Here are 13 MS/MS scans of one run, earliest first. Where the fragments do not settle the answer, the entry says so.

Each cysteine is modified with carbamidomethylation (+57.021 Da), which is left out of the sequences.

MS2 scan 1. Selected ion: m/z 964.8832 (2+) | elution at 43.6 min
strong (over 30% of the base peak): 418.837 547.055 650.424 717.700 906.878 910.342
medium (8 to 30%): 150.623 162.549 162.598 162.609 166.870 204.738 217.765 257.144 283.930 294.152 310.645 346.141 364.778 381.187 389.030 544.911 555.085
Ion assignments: 294.15: b3; 381.19: b4; 910.34: y7
Match: VGHSVSSPTS[+79.9663]PCEDMMK
Reliability: very weak
Other candidates: VGHSVSS[+79.9663]PTSPCEDMMK [very weak]; VGHSVS[+79.9663]SPTSPCEDMMK [very weak]
These differ only in where the modification sits.

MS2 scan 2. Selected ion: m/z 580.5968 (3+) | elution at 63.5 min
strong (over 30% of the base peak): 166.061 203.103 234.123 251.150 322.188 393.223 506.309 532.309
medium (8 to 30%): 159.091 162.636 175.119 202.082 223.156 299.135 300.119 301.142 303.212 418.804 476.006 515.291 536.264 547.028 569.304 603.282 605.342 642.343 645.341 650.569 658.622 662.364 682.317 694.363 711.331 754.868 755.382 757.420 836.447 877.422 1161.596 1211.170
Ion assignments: 202.08: int. NS; 203.10: y2; 223.16: a2; 251.15: b2; 299.14: y3-18; 300.12: y3-17; 322.19: b3; 393.22: b4; 506.31: b5; 662.36: b7-98
Match: IHAALSS[+79.9663]LKGS[+79.9663]PTNSP
Reliability: very weak
Other candidates: IHAALS[+79.9663]SLKGS[+79.9663]PTNSP [very weak]; IHAALSSLKGS[+79.9663]PTNS[+79.9663]P [very weak]; IHAALSS[+79.9663]LKGSPTNS[+79.9663]P [very weak]
These differ only in where the modification sits.

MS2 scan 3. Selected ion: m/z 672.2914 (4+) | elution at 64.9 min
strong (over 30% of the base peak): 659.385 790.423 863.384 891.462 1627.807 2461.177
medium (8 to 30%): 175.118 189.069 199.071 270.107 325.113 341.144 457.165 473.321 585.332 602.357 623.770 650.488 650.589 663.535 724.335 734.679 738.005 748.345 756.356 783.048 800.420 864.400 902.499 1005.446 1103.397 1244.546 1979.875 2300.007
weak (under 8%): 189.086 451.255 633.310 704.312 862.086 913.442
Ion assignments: 175.12: y1; 199.07: b2-98; 457.17: b5-98; 473.32: y4; 585.33: y5-17; 602.36: y5; 659.39: y6; 790.42: y7; 891.46: y8; 913.44: y16-17^2+
Match: ES[+79.9663]GNSTMGRTSLDDTYTMGEGLKR
Reliability: very weak
Other candidates: ESGNS[+79.9663]TMGRTSLDDTYTMGEGLKR [very weak]; ESGNSTMGRTS[+79.9663]LDDTYTMGEGLKR [very weak]; ESGNST[+79.9663]MGRTSLDDTYTMGEGLKR [very weak]
These differ only in where the modification sits.

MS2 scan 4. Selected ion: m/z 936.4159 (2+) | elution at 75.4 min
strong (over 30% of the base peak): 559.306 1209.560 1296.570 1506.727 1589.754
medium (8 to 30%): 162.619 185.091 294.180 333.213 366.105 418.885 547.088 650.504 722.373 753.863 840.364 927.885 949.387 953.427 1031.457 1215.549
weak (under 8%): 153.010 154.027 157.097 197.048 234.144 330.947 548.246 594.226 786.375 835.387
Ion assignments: 234.14: y2; 333.21: y3; 366.11: b3; 559.31: y5; 722.37: y6; 753.86: y14^2+; 927.89: parent-17^2+; 953.43: y8; 1209.56: y11; 1215.55: b12-98; 1296.57: y12; 1506.73: y14; 1589.75: y15-18
Match: S[+79.9663]PTPLSGAQACYPEVSK
Reliability: weak
Other candidates: SPT[+79.9663]PLSGAQACYPEVSK [weak]
These differ only in where the modification sits.

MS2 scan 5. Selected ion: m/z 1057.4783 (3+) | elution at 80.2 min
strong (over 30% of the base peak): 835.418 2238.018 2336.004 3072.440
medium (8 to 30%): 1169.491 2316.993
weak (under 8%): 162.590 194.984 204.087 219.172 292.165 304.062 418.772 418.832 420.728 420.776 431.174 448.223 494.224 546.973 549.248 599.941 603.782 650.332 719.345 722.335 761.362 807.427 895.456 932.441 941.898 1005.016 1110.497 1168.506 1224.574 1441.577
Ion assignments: 292.17: b2; 431.17: int. SDVE; 448.22: y8^2+; 494.22: b4; 549.25: y10^2+; 722.34: b6; 807.43: a7; 835.42: b7; 941.90: y17^2+; 1168.51: y22^2+; 2238.02: y22-98; 2336.00: y22
Match: KYSDVEIPPSATGYSYAEDSDSGARS[+79.9663]PLK
Reliability: moderate
Other candidates: KYSDVEIPPSATGYSYAEDSDS[+79.9663]GARSPLK [very weak]
These differ only in where the modification sits.

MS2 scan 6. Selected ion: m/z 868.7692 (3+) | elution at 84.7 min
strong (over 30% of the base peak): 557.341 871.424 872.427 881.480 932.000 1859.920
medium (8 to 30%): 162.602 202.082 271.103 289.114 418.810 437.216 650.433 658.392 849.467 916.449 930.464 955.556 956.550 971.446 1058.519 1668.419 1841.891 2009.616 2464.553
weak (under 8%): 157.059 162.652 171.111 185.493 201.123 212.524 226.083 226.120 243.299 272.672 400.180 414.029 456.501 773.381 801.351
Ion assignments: 201.12: int. SL; 202.08: b2; 226.12: int. PQ; 271.10: b3-18; 289.11: b3; 400.18: int. TPSN; 557.34: y5; 658.39: y6; 881.48: y17-98^2+; 930.46: y17^2+; 932.00: y18-98^2+; 955.56: y9; 1859.92: y17
Match: SNSLELTPSNTPQLS[+79.9663]PVTTPANKK
Reliability: moderate
Other candidates: SNSLELTPSNT[+79.9663]PQLSPVTTPANKK [very weak]
These differ only in where the modification sits.

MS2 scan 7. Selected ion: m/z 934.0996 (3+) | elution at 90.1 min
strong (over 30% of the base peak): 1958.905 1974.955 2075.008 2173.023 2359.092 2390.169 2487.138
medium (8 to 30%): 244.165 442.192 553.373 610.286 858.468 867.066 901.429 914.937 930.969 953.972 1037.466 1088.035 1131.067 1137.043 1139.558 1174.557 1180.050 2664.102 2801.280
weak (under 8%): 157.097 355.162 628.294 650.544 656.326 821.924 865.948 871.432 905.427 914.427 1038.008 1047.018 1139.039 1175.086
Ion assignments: 157.10: a2; 355.16: int. PQE; 442.19: b4; 610.29: b6-18; 628.29: b6; 821.92: y14-98^2+; 858.47: y7; 901.43: parent-98^3+; 905.43: y15-18^2+; 914.43: y15^2+; 930.97: y16-98^2+; 1037.47: y17^2+; 1038.01: y18-98^2+; 1131.07: y20-98^2+; 1180.05: y20^2+; 1958.91: y16; 2075.01: y18-98; 2359.09: y20; 2390.17: y21-98
Match: SPQESVVDMSPVESFRS[+79.9663]PSKEELR
Reliability: moderate
Other candidates: SPQESVVDMSPVES[+79.9663]FRSPSKEELR [very weak]; SPQESVVDMS[+79.9663]PVESFRSPSKEELR [very weak]
These differ only in where the modification sits.

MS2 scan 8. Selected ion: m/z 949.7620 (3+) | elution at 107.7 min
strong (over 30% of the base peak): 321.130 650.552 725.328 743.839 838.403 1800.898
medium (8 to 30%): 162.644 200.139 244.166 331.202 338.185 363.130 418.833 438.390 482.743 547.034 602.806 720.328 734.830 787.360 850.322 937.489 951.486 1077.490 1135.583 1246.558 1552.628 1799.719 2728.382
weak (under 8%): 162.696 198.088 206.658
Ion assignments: 244.17: y2; 331.20: y3; 338.19: b3-18; 602.81: y11-98^2+; 725.33: y6; 734.83: y13-18^2+; 743.84: y13^2+; 787.36: y14^2+; 838.40: y7; 937.49: y8; 1135.58: y10; 1246.56: y22^2+
Match: QNLEKT[+79.9663]PPQTGSPSS[+79.9663]PTVLSCFSPK
Reliability: weak
Other candidates: QNLEKTPPQTGS[+79.9663]PSS[+79.9663]PTVLSCFSPK [very weak]; QNLEKTPPQTGSPS[+79.9663]S[+79.9663]PTVLSCFSPK [very weak]
These differ only in where the modification sits.

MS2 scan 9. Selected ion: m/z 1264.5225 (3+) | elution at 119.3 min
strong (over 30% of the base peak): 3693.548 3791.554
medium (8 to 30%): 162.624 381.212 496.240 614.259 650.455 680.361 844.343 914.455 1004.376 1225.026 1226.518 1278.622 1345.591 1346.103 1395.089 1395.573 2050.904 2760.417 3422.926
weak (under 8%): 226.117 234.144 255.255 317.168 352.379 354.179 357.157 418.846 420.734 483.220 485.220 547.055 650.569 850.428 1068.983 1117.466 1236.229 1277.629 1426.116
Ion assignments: 234.14: y2; 354.18: int. PQQ; 357.16: b3; 381.21: y3; 483.22: int. PQQE; 485.22: b4; 496.24: y4; 614.26: b5; 680.36: y6; 844.34: b7; 914.46: y8; 1004.38: b8; 1117.47: y19^2+; 1277.63: y11; 1278.62: y11 iso1; 1345.59: y24-98^2+; 1346.10: y24-98^2+ iso1; 3791.55: parent
Match: MPQQETECPEQSLSVECGQES[+79.9663]PEHSFALDFSK
Reliability: moderate
Other candidates: MPQQETECPEQSLS[+79.9663]VECGQESPEHSFALDFSK [very weak]
These differ only in where the modification sits.

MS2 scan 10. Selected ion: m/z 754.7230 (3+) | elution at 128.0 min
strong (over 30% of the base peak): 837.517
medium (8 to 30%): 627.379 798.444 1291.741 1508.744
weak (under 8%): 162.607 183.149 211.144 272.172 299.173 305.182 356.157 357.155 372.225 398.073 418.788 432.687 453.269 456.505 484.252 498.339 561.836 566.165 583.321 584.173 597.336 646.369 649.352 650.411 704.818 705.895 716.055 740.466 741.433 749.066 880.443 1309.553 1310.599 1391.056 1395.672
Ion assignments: 183.15: int. PI-28; 211.14: int. PI; 272.17: y2; 356.16: int. PSGN; 453.27: int. PIEL; 498.34: y4; 584.17: b5-17; 627.38: y5; 646.37: y12^2+; 704.82: b13-17^2+; 740.47: y6; 837.52: y7; 1291.74: y12; 1309.55: b12-17
Match: QGS[+79.9663]FTIEKPSGNVPIELIPR
Reliability: moderate
Other candidates: QGSFT[+79.9663]IEKPSGNVPIELIPR [very weak]
These differ only in where the modification sits.

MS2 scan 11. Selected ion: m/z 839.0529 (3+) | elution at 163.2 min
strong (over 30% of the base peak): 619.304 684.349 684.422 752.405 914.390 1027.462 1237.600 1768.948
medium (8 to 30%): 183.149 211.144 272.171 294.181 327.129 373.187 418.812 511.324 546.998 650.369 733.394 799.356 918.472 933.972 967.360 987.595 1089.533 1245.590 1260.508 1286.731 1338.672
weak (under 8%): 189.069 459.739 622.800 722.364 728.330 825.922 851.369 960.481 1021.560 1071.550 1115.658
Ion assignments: 183.15: int. PL-28; 189.07: b2; 211.14: int. PL; 272.17: y2; 619.30: y11^2+; 799.36: y7; 914.39: y8; 967.36: b9; 1027.46: y9; 1237.60: y11
Match: MGASS[+79.9663]PLENPLTPLLDDGPEEPR
Reliability: moderate
Other candidates: MGAS[+79.9663]SPLENPLTPLLDDGPEEPR [very weak]
These differ only in where the modification sits.

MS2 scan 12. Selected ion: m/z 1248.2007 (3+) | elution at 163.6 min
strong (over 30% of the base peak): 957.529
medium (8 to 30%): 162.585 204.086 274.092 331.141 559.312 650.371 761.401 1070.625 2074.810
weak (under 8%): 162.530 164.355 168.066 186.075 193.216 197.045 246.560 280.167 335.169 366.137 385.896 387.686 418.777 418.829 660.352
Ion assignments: 331.14: b3-98; 559.31: y5; 660.35: y6; 761.40: y7; 957.53: y9; 1070.63: y10
Match: NFS[+79.9663]PLATDIMSHTCGSLDES[+79.9663]ADYLPVTTPSVEK
Reliability: very weak
Other candidates: NFS[+79.9663]PLATDIMSHTCGS[+79.9663]LDESADYLPVTTPSVEK [very weak]; NFS[+79.9663]PLATDIMS[+79.9663]HTCGSLDESADYLPVTTPSVEK [very weak]; NFS[+79.9663]PLATDIMSHT[+79.9663]CGSLDESADYLPVTTPSVEK [very weak]
These differ only in where the modification sits.

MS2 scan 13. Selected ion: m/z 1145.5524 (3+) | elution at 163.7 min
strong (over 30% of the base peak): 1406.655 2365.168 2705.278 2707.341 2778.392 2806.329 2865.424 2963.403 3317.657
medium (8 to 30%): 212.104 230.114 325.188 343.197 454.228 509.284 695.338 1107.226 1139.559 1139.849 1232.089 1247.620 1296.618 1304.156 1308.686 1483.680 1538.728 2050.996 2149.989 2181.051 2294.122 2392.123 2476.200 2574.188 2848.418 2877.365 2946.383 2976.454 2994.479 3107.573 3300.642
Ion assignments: 212.10: b2-18; 230.11: b2; 325.19: b3-18; 343.20: b3; 454.23: b4-17; 509.28: y4; 1139.56: parent-18^3+; 1232.09: y22^2+; 1247.62: y23-98^2+; 1304.16: y24-98^2+; 1308.69: y12-98; 1406.66: y12; 2149.99: y19; 2181.05: y20-98; 2294.12: y21-98; 2365.17: y22-98; 2392.12: y21; 2574.19: y23-18; 2705.28: y24; 2806.33: y25; 2877.37: y26; 2946.38: y27-18; 2994.48: y28-98; 3107.57: y29-98
Match: QTLQSATIEAIEAVETVEDGEAIRGFS[+79.9663]PQHK
Reliability: strong
Precursor mass error: -1.4 ppm | Backbone bonds with an ion: 10 of 30 | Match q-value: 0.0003

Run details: Origin (species): Carassius carassius. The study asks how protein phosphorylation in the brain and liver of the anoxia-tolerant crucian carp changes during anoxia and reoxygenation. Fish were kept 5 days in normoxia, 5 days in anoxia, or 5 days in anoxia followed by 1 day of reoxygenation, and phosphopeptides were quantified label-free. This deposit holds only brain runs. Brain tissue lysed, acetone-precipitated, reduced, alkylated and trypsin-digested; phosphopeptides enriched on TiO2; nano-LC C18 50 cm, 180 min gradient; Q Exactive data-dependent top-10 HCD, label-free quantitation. Conditions of this sample: material: brain; extract: phosphopeptides (TiO2 enrichment). The digestion used trypsin. Instrument | Q Exactive.